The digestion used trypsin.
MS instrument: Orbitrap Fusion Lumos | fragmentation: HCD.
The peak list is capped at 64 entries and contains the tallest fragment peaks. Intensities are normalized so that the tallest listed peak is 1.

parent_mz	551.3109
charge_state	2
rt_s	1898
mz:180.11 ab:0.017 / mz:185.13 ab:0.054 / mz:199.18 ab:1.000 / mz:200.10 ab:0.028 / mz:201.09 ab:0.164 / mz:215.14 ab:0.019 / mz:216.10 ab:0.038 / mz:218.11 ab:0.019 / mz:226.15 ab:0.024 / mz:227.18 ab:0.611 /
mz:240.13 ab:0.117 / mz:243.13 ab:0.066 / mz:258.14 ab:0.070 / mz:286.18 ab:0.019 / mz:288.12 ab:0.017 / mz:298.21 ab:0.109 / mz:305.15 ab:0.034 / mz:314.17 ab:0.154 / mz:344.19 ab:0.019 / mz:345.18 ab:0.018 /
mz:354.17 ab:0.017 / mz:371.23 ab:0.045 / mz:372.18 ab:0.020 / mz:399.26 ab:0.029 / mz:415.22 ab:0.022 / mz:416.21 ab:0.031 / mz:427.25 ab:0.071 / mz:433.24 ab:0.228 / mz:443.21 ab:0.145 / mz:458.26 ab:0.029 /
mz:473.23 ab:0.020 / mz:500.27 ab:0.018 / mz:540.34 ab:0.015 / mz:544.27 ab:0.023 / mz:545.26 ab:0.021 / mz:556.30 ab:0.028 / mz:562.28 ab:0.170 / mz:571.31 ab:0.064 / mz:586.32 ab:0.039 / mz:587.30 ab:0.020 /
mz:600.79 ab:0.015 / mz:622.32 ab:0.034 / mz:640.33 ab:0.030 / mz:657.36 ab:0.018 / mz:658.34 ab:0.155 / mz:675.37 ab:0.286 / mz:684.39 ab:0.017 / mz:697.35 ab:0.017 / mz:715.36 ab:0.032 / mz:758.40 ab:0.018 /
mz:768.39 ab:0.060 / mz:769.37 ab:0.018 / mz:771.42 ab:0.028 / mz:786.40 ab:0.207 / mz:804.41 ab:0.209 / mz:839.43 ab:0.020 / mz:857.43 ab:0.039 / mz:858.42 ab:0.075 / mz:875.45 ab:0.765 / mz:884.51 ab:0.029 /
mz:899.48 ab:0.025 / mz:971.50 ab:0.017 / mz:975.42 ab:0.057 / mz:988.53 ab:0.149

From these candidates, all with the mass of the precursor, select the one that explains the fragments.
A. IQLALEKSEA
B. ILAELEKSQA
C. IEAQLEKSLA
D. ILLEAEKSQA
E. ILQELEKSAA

Candidate B.

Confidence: 99%
Explained peaks: 218.11 is y2; 305.15 is y3; 433.24 is y4; 562.28 is y5; 675.37 is y6; 804.41 is y7; 875.45 is y8; 988.53 is y9; 227.18 is b2; 298.21 is b3; 427.25 is b4; 540.34 is b5; 884.51 is b8; 200.10 is y2-H2O; 201.09 is y2-NH3; 288.12 is y3-NH3; 416.21 is y4-NH3; 544.27 is y5-H2O; 545.26 is y5-NH3; 657.36 is y6-H2O; 658.34 is y6-NH3; 786.40 is y7-H2O; 857.43 is y8-H2O; 858.42 is y8-NH3; 971.50 is y9-NH3; 199.18 is a2; 399.26 is a4; 185.13 is int LA; 215.14 is int EL-CO; 216.10 is int SQ; 240.13 is int EK-H2O; 243.13 is int EL; 258.14 is int EK; 314.17 is int LAE; 344.19 is int KSQ; 345.18 is int EKS; 354.17 is int ELE-H2O; 371.23 is int LEK; 372.18 is int ELE; 443.21 is int AELE; 458.26 is int LEKS; 473.23 is int EKSQ; 500.27 is int ELEK